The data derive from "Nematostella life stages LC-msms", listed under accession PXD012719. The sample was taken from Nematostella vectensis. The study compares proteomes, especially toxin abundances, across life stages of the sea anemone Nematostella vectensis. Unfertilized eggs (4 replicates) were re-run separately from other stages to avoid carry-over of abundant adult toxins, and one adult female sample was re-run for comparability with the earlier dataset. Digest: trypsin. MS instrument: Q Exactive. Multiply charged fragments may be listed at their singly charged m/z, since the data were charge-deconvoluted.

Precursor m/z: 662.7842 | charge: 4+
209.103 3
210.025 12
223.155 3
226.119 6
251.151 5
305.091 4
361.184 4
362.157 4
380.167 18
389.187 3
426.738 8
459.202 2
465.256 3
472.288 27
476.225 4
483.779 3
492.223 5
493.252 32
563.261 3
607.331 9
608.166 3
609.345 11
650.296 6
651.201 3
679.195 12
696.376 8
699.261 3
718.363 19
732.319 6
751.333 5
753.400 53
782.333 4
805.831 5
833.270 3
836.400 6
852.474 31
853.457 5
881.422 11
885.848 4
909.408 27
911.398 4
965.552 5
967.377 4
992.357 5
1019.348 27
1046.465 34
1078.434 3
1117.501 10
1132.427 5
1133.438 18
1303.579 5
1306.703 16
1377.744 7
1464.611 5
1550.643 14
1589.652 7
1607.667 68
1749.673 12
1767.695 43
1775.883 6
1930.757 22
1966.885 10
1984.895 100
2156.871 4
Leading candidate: NQHIPQYC[Carbamidomethyl]GSC[Carbamidomethyl]WAHGTTSAMADR
How sure: 99%
Modified residues: carbamidomethylation on C8 and carbamidomethylation on C11
Molecular formula: C109H162N36O36S3
Calculated monoisotopic mass: 2647.1115 Da
Bond coverage: 16 of 22
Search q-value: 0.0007
Identified fragments: AH internal (209.10), HI-CO internal (223.16), PQ internal (226.12), HI internal (251.15), C[Carbamidomethyl]GS internal (305.09), y3+ (361.18), b3-H2O+ (362.16), b3+ (380.17), a4+ (465.26), b4-NH3+ (476.23), y4+ (492.22), b4+ (493.25), y5+ (563.26), y6+ (650.30), b6+ (718.36), y13++ (732.32), y7+ (751.33), b7+ (881.42), y9+ (909.41), y10+ (1046.47), y19++ (1078.43), y11+ (1117.50), y12+ (1303.58), y14+ (1550.64), y15-H2O+ (1589.65), y15+ (1607.67), y16-H2O+ (1749.67), y16+ (1767.70), y17+ (1930.76), b19+ (2156.87)